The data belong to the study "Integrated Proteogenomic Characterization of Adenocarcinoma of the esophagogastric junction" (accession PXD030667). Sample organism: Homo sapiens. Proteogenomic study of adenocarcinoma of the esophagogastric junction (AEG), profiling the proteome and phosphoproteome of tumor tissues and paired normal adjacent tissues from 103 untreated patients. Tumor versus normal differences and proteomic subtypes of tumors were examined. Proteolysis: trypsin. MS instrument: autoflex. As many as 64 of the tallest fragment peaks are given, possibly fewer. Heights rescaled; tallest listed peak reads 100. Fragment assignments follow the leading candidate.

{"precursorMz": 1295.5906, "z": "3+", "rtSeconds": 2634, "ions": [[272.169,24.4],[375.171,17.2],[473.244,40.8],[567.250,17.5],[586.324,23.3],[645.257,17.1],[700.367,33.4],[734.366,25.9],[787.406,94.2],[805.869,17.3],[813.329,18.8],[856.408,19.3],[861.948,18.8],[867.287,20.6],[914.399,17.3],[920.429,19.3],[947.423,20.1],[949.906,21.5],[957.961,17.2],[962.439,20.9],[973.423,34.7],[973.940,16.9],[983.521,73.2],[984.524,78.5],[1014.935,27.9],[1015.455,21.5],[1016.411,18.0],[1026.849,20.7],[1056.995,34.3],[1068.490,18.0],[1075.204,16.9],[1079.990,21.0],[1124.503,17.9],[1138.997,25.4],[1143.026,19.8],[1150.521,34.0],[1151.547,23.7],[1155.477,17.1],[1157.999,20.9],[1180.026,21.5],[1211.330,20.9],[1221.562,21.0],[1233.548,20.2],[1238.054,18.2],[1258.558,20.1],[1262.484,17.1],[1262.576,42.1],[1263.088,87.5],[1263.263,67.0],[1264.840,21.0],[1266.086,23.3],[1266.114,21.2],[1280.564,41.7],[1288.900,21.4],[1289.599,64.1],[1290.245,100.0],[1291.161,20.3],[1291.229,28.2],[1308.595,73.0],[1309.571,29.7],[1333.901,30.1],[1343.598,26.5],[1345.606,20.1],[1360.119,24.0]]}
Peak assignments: 272.169 y2 | 473.244 y4 | 586.324 y5 | 700.367 y6 | 787.406 y7 | 983.521 y9 | 1150.521 y10 | 1221.562 y11 | 1308.595 y12 | 1262.576 y25++ | 973.423 b20++ | 567.250 y10-NH3++ | 1343.598 b13-H2O | 914.399 b19-NH3++ | 1014.935 b21-H2O++ | 1180.026 b24-H2O++ | 1280.564 b26-NH3++ | 375.171 a3 | 1289.599 parent-H2O+++ | 984.524 y9 isotope | 1263.088 y25++ isotope
ID: SWEGLSSHTSSTTPSGGNATTQTTSLSAS(+79.97)PVSNLSNPR (confidence 0.90)
Calculated monoisotopic mass: 3883.7498 Da
Precursor error: +0.1 ppm
Explained intensity: 46%
Backbone bonds with an ion: 11 of 37
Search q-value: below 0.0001
Protein match: Inactive tyrosine-protein kinase transmembrane receptor ROR1 (ROR1, Q01973)
Protein positions: 748-785
Species: Homo sapiens
Measured neutral mass: 3883.750 Da
Stretches of unproven order: S1-T13, P14-T20, T21-L26, P30-V31, S35-N36, P37-R38